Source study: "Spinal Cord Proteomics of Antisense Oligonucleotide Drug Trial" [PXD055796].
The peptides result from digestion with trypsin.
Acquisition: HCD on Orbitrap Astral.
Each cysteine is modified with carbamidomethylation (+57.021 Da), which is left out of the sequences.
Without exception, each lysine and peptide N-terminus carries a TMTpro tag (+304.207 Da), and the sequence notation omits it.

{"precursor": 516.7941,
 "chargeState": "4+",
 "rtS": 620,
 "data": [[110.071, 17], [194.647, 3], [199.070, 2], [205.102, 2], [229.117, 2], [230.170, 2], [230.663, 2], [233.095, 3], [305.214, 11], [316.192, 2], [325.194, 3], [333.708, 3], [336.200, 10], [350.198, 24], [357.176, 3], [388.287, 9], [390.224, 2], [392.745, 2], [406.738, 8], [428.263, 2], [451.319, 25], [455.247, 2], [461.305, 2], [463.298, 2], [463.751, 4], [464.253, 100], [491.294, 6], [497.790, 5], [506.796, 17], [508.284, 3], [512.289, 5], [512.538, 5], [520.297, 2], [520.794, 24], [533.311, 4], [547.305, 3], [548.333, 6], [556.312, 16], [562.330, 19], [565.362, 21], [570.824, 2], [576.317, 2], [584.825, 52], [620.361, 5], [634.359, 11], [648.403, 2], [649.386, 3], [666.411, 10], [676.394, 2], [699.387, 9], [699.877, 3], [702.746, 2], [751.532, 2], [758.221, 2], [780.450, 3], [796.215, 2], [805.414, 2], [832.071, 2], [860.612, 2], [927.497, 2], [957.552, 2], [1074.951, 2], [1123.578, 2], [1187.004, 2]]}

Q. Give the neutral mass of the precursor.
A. The expression (m/z − 1.00728) × 4 evaluates to 2063.147 Da.

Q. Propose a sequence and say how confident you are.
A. WAHLDIAGVMTNK [confident]

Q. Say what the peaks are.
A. imm H = 110.071, MT-CO internal = 205.102, LD internal = 229.117, MT internal = 233.095, intact tag = 305.214, y3-NH3++ = 325.194, y3++ = 333.708, b3++ = 350.198, DIAG internal = 357.176, y4-H2O++ = 390.224, b4++ = 406.738, y1 = 451.319, b5-H2O++ = 455.247, a1 = 463.298, b5++ = 464.253, b1 = 491.294, parent-H2O++++ = 512.289, parent-NH3++++ = 512.538, b6++ = 520.794, b7-H2O++ = 547.305, y2-NH3 = 548.333, b7++ = 556.312, b2 = 562.330, y2 = 565.362, b8++ = 584.825, b9++ = 634.359, y3-H2O = 648.403, y3-NH3 = 649.386, y3 = 666.411, b3 = 699.387, b10++ = 699.877, b5 = 927.497

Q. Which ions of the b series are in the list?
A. b1, b2, b3, b4, b5, b6, b7, b8, b9 and b10.

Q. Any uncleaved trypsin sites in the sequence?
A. Missed sites: 0.

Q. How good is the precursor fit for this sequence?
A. Theory gives m/z 516.7944; the error is then -0.5 ppm.